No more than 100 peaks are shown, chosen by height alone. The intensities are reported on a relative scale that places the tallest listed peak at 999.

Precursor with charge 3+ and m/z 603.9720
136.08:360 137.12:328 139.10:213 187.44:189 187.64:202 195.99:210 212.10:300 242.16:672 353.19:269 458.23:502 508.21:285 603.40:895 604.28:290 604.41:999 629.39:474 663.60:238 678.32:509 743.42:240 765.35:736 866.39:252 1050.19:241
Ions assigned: y2 +SK(+8) 242.16, y4 +SE 458.23, y6 +GY 678.32, y7 +S 765.35, y8 +T 866.39, b6 629.39, b7 +N 743.42, y1-H2O 137.12, y3-H2O 353.19, internal PN 212.10, imm(Y) 136.08
Best hit: K(+8)PNPLANSNTSGYSESK(+8)
Chance of being right: 0.90
Also possible: none in contention
Mods: a heavy SILAC label on K1 and a heavy SILAC label on K17 | Chemical formula: C63[13C]12H120N18[15N]4O29 | Calculated monoisotopic mass: 1808.8876 Da | Precursor error: +3.7 ppm | Cleavages seen: 7 of 16 | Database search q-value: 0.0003 | Order taken from the database: K1-A6, S8-N9, G12-Y13, S14-E15, S16-K17

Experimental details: Origin (species): Homo sapiens. Sample details: strain: MKN-74; material: cells; health: stomach cancer; fraction: fraction 7. Proteolysis was carried out with trypsin. MS instrument: Q Exactive | fragmentation: HCD.